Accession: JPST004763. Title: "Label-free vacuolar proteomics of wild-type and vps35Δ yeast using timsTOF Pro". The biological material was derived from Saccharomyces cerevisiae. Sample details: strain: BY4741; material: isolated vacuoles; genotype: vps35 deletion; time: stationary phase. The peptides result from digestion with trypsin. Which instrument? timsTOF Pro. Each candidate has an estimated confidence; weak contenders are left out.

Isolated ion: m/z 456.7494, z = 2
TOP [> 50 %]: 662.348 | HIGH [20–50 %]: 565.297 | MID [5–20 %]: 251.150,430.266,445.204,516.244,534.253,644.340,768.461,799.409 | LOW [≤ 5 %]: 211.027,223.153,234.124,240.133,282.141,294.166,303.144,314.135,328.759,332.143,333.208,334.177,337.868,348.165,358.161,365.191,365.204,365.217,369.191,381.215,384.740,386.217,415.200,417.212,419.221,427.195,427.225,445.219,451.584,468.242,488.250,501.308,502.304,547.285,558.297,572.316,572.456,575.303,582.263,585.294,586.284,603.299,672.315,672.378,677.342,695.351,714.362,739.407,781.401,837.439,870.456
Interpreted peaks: 381.215 is y3; 468.242 is y4; 565.297 is y5; 662.348 is y6; 799.409 is y7; 251.150 is b2; 695.351 is b6; 547.285 is y5-H2O; 644.340 is y6-H2O; 781.401 is y7-H2O; 677.342 is b6-H2O; 223.153 is a2; 445.204 is internal PPSY; 516.244 is internal PPSYA
Best match: LHPPSYAK [confident]
Modifications: none
Molecular formula: C43H65N11O11
Calculated mass: 911.4865 Da
Error: -2.5 ppm
Share of listed intensity explained: 65%
Cleavages seen: 6 of 7
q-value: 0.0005
Protein match: Phospholipid-transporting ATPase NEO1 (NEO1, P40527)
Protein positions: 1137-1144
Protein's organism: Saccharomyces cerevisiae
Measured neutral mass: 911.484 Da